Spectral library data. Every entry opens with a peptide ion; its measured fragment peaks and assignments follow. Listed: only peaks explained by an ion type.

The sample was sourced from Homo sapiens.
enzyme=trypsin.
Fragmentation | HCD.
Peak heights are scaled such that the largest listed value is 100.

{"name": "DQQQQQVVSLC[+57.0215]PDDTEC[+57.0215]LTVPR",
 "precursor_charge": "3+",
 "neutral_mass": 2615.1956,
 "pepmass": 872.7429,
 "mz": [201.12, 213.09, 215.14, 244.09, 255.14, 257.13, 272.17, 328.12, 361.15, 371.24, 372.15, 385.18, 472.29, 500.21, 585.37, 628.27, 739.29, 745.40, 756.33, 837.39, 838.37, 855.39, 937.43, 954.46, 975.49, 1023.48, 1090.52, 1205.54, 1284.58, 1302.60, 1462.62],
 "intensity": [10, 9, 6, 16, 6, 16, 78, 11, 6, 18, 8, 10, 16, 11, 9, 12, 7, 21, 19, 8, 8, 27, 7, 10, 20, 7, 18, 11, 6, 100, 15],
 "assignment": ["int SL", "int PD", "int LT", "b2", "y2-NH3", "int QQ", "y2", "int PDD", "int SLC[+57.0215]", "y3", "b3", "int QQQ", "y4", "b4", "y5", "b5", "b6-NH3", "y6", "b6", "b7-H2O", "b7-NH3", "b7", "b8-NH3", "b8", "y8", "b9-H2O", "y9", "y10", "y11-H2O", "y11", "y12"]}
Chance of being right: 99%

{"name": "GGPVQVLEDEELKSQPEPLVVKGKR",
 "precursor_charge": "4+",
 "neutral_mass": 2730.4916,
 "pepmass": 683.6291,
 "mz": [169.13, 175.12, 197.13, 200.14, 212.10, 227.10, 228.13, 283.18, 311.17, 325.19, 360.23, 448.80, 488.33, 561.85, 587.40, 686.47, 732.07, 732.41, 733.44, 765.10, 896.60, 976.54, 1041.07, 1097.61, 1122.70, 1337.79],
 "intensity": [74, 21, 17, 23, 57, 17, 22, 54, 26, 24, 20, 59, 22, 30, 37, 32, 20, 29, 14, 13, 100, 20, 21, 24, 55, 14],
 "assignment": ["int PV-CO", "y1", "int PV", "int VQ-CO", "b3", "int PE", "int VQ", "a4", "b4", "int PVQ", "y3", "y8++", "y4", "y10++", "y5", "y6", "y19+++", "y19+++ iso1", "y13++", "y20+++", "y8", "y17++", "y18++", "y19++", "y10", "y12"]}
Chance of being right: 99%

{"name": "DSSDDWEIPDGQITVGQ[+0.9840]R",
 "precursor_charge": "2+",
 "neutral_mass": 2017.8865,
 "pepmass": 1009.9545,
 "mz": [159.09, 175.07, 175.12, 203.07, 272.09, 274.12, 302.12, 316.13, 318.09, 361.19, 387.12, 398.17, 405.13, 431.16, 460.26, 502.15, 520.16, 546.19, 561.30, 674.39, 688.22, 706.23, 817.27, 835.28, 859.47, 948.36, 974.50, 1053.54, 1071.55, 1184.64, 1313.68],
 "intensity": [8, 4, 6, 5, 4, 4, 5, 6, 5, 8, 4, 4, 4, 6, 4, 5, 6, 4, 10, 4, 3, 4, 5, 8, 36, 4, 3, 4, 100, 19, 5],
 "assignment": ["imm(W)", "a2", "y1", "b2", "b3-H2O", "int DW-CO", "int DW", "int WE", "int SDD", "y3", "b4-H2O", "int PDGQ", "b4", "int DWE", "y4", "b5-H2O", "b5", "int DDWE", "y5", "y6", "b6-H2O", "b6", "b7-H2O", "b7", "y8", "b8", "y9", "y10-H2O", "y10", "y11", "y12"]}
Chance of being right: 99%

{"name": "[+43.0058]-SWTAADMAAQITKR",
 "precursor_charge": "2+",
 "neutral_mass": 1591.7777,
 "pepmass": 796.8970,
 "mz": [159.09, 173.09, 175.12, 258.11, 299.11, 317.12, 359.16, 400.16, 404.26, 418.17, 471.20, 489.21, 517.34, 645.40, 716.44, 787.48, 918.51, 1033.54, 1104.58, 1175.62, 1276.67],
 "intensity": [100, 11, 45, 12, 35, 12, 12, 74, 15, 26, 49, 14, 11, 15, 34, 37, 50, 55, 66, 50, 27],
 "assignment": ["imm(W)", "int TA", "y1", "int AAD", "b2-H2O", "b2", "int TAAD", "b3-H2O", "y3", "b3", "b4-H2O", "b4", "y4", "y5", "y6", "y7", "y8", "y9", "y10", "y11", "y12"]}
Chance of being right: 99%

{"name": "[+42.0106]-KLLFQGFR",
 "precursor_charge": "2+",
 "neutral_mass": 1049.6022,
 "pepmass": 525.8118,
 "mz": [120.08, 143.12, 158.09, 175.12, 256.20, 276.14, 284.20, 362.18, 379.21, 379.27, 397.28, 489.26, 490.24, 507.27, 654.34, 750.40, 767.42, 880.51],
 "intensity": [9, 13, 5, 16, 95, 3, 23, 3, 12, 4, 16, 4, 6, 13, 45, 4, 100, 22],
 "assignment": ["imm(F)", "a1", "y1-NH3", "y1", "a2", "int FQ", "b2", "y3-NH3", "y3", "b3-H2O", "b3", "y4-H2O", "y4-NH3", "y4", "y5", "y6-NH3", "y6", "y7"]}
Chance of being right: 98%